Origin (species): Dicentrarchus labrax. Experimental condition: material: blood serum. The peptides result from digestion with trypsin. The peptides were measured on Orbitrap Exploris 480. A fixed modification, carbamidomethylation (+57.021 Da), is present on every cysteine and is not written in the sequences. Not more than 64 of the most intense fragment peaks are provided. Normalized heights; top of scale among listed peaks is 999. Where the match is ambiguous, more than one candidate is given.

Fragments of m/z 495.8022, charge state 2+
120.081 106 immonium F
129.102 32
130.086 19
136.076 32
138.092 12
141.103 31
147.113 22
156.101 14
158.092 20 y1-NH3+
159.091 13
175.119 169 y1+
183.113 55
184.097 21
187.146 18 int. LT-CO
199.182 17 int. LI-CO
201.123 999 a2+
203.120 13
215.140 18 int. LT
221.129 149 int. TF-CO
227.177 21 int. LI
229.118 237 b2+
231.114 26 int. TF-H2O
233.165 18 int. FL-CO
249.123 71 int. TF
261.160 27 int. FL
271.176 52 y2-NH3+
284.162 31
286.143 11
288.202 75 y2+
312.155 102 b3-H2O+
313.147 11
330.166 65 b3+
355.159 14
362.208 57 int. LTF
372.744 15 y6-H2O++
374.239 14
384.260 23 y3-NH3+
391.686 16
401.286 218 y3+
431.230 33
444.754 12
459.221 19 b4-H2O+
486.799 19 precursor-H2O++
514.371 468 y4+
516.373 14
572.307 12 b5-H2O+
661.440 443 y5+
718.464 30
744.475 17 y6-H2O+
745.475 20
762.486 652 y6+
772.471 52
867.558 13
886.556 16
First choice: DLTFLILR 99%
Elemental formula: C47H79N11O12 | Calculated monoisotopic mass: 989.5910 Da | Precursor mass error: -1.1 ppm | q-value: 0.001 | Source protein: Vitellogenin domain-containing protein (pum2, A0A8C4GTF6) | Location: 454-461